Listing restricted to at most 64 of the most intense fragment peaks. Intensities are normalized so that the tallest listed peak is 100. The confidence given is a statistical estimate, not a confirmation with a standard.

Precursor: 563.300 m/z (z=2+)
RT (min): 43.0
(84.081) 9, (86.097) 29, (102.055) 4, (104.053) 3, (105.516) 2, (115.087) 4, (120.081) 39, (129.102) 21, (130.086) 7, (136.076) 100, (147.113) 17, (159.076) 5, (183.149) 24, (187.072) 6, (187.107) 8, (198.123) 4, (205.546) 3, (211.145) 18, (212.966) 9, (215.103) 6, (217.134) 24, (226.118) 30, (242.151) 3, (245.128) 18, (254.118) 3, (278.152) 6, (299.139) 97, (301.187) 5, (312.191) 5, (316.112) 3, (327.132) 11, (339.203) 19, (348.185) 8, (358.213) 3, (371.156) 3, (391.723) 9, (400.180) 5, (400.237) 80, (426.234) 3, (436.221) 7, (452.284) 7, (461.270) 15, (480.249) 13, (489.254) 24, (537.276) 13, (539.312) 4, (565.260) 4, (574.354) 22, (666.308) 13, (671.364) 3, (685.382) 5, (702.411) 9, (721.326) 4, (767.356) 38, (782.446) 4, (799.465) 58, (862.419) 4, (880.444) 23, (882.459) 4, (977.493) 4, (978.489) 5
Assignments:
y1 +K	147.113
y3 +SN	348.185
y4 +L	461.270
y5 +I	574.354
y6 +Q	702.411
y7 +P	799.465
y7(2+)	400.237
b2 +YY	327.132
y1-H2O	129.102
y1-NH3	130.086
y6-NH3	685.382
y7-NH3(2+)	391.723
a2	299.139
PQ-CO internal	198.123
PQ internal	226.118
QI internal	242.151
PQI internal	339.203
PQIL internal	452.284
Imm-K-NH3	84.081
Imm-L/I	86.097
Imm-Y	136.076
Candidate: YYPQILSNK (prob. 0.99)
Mods: none | Molecular formula: C53H80N12O15 | Intensity explained: 60% | Backbone bonds with an ion: 6 of 8 | Order not shown by the fragments: S7-N8

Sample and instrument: Sample: Bos taurus. Sample conditions: strain: German Holstein; material: kidney cortex and medulla; medium: total mixed ration, 15% crude protein. The digesting enzyme was trypsin. Instrument = Q Exactive HF.